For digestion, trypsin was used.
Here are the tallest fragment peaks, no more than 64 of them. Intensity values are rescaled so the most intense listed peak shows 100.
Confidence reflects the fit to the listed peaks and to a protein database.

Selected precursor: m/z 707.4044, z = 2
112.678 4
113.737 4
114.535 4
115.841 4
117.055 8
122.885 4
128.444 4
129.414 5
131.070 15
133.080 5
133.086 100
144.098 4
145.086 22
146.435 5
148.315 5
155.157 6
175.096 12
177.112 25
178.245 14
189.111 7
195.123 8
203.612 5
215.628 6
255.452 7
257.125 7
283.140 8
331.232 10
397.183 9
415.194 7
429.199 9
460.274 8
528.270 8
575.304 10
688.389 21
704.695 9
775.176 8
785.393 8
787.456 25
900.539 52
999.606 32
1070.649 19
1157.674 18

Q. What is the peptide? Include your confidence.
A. GAQSAVLVIDEAIK
Confidence: 99%

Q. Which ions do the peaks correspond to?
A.
* 331.232 = y3 +AIK
* 460.274 = y4 +E
* 575.304 = y5 +D
* 688.389 = y6 +I
* 787.456 = y7 +V
* 900.539 = y8 +L
* 999.606 = y9 +V
* 1070.649 = y10 +A
* 1157.674 = y11 +S
* 257.125 = b3 +GAQ
* 415.194 = b5 +SA
* 397.183 = b5-H2O
* 429.199 = IDEA internal